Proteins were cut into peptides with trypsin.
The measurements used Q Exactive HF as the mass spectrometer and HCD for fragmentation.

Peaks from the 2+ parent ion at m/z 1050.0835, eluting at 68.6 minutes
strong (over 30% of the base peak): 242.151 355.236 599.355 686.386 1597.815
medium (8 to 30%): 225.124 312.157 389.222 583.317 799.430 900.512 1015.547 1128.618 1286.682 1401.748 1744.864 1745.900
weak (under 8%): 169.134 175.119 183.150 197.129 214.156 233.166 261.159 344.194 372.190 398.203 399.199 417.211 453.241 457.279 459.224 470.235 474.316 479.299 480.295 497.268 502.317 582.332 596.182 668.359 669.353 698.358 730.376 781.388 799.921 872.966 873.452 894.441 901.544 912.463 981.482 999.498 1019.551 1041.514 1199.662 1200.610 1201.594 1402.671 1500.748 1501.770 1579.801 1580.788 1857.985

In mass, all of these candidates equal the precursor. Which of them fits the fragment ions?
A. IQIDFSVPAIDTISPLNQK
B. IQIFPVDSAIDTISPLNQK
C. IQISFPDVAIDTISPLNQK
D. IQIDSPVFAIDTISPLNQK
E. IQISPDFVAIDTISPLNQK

Final answer: B, IQIFPVDSAIDTISPLNQK. Match counts for b and y ions: 11 for A, 15 for B, 11 for C, 11 for D and 11 for E.

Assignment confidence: 0.99
Explained peaks: 169.134 is internal PV-CO | 197.129 is internal PV | 214.156 is a(2) | 225.124 is b(2)-NH3 | 233.166 is internal IF-CO | 242.151 is b(2) | 261.159 is internal IF | 312.157 is internal PVD | 355.236 is b(3) | 372.190 is y(3)-NH3 | 389.222 is y(3) | 459.224 is internal FPVD | 582.332 is b(5)-NH3 | 599.355 is b(5) | 668.359 is y(6)-H2O | 669.353 is y(6)-NH3 | 686.386 is y(6) | 799.430 is y(15)++ | 872.966 is y(16)++ | 900.512 is y(8) | 1015.547 is y(9) | 1128.618 is y(10) | 1199.662 is y(11) | 1286.682 is y(12) | 1401.748 is y(13) | 1580.788 is y(15)-NH3 | 1597.815 is y(15) | 1857.985 is y(17)